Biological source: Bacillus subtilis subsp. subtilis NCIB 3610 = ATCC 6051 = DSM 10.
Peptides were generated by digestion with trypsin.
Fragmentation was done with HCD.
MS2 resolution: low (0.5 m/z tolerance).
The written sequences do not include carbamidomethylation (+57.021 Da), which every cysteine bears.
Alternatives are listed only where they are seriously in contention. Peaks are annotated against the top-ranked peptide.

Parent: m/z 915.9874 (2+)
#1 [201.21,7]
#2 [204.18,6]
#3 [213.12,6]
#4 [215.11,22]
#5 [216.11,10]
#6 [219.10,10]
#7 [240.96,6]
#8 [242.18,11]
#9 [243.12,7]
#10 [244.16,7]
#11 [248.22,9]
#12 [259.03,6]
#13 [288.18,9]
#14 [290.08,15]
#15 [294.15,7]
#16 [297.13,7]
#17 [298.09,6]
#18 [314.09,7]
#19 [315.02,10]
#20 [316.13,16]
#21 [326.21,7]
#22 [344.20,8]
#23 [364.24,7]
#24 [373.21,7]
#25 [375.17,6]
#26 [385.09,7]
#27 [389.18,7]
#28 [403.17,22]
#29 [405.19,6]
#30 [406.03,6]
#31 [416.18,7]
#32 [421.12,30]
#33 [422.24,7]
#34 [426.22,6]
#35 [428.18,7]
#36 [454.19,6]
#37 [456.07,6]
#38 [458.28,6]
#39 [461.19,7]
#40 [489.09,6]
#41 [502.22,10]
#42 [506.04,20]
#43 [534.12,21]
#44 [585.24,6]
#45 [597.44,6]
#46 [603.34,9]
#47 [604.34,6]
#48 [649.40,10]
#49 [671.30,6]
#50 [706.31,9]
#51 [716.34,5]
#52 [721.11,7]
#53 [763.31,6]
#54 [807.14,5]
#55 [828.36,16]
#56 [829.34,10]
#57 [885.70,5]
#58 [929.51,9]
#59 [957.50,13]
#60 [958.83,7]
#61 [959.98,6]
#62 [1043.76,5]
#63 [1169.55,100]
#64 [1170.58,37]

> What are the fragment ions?
ion	m/z
y2	290.08
y3	389.18
y4	502.22
y5	603.34
y6	716.34
y8	957.50
y10	1169.55
y11 2+	649.40
y12 2+	706.31
b2	219.10
b4	421.12
b5	534.12
b3-H2O	288.18
b4-H2O	403.17
b4 M+1	422.24
y10 M+1	1170.58

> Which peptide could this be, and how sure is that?
MSSDLKPDQLLTIVDR [very strong]

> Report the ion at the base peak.
The m/z 1169.55 peak is y10, meaning the last 10 residues (PDQLLTIVDR), charge 1+.

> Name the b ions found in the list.
b2, b4 and b5.

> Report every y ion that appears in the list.
y2, y3, y4, y5, y6, y8, y10, y11 and y12.